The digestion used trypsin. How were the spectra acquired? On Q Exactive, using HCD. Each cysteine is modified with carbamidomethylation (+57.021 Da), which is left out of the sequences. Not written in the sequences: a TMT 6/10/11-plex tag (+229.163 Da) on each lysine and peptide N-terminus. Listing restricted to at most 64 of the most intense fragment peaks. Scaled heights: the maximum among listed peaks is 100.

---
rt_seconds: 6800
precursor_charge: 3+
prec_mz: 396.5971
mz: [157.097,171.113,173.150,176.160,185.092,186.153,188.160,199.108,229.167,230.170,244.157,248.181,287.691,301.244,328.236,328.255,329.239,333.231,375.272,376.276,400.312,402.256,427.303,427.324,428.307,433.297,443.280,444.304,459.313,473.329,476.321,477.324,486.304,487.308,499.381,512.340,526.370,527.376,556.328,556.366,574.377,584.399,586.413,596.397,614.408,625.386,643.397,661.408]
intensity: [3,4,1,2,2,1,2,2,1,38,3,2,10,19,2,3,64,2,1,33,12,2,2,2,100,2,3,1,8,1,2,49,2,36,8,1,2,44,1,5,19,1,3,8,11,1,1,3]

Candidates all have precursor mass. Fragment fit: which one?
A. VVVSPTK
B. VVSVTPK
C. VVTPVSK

Answer: A, VVVSPTK.

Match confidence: confident, 99%
Peak annotations: {"376.276": "y1", "477.324": "y2", "574.377": "y3", "287.691": "y3++", "661.408": "y4", "329.239": "b1", "428.307": "b2", "527.376": "b3", "614.408": "b4", "459.313": "y2-H2O", "556.366": "y3-H2O", "643.397": "y4-H2O", "596.397": "b4-H2O", "301.244": "a1", "400.312": "a2", "499.381": "a3", "586.413": "a4", "157.097": "SP-CO internal", "171.113": "PT-CO internal", "185.092": "SP internal", "199.108": "PT internal", "230.170": "tag ion"}